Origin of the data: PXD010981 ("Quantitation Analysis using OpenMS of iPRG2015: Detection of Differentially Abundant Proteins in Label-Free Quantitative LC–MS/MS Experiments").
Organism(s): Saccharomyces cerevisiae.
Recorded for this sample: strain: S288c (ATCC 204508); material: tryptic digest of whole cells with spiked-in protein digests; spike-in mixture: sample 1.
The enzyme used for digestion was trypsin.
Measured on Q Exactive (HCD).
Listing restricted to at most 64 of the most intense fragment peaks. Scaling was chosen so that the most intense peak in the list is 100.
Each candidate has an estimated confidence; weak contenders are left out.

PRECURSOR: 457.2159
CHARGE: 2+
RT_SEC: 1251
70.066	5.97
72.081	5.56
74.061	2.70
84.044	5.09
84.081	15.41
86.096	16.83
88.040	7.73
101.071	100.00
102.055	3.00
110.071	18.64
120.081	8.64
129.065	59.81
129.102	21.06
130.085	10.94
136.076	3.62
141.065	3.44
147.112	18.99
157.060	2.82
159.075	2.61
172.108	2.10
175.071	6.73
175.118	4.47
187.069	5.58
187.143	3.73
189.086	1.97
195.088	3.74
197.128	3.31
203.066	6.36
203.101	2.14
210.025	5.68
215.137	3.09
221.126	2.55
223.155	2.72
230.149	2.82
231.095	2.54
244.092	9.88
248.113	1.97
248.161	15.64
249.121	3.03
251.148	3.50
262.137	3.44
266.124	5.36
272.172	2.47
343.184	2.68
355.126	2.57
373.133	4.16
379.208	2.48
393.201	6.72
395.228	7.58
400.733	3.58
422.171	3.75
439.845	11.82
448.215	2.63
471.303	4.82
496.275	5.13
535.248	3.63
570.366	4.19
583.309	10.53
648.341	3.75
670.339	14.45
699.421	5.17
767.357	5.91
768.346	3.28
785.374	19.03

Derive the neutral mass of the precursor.
The m/z less the proton mass (1.00728), all multiplied by 2, is 912.417 Da.

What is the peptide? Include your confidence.
1. GADSSTFTK 99%

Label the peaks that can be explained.
T immonium at 74.061, K-17 immonium at 84.081, D immonium at 88.040, a2 at 101.071, F immonium at 120.081, b2 at 129.065, y1-18 at 129.102, y1-17 at 130.085, y1 at 147.112, internal SS-18 at 157.060, internal AD-28 at 159.075, internal SS at 175.071, internal AD at 187.069, internal ST at 189.086, internal DS at 203.066, internal TF-28 at 221.126, y2-18 at 230.149, b3 at 244.092, y2 at 248.161, internal TF at 249.121, y3 at 395.228, p-18^2 at 448.215, y4 at 496.275, y5 at 583.309, y6 at 670.339, y7-18 at 767.357, y7-17 at 768.346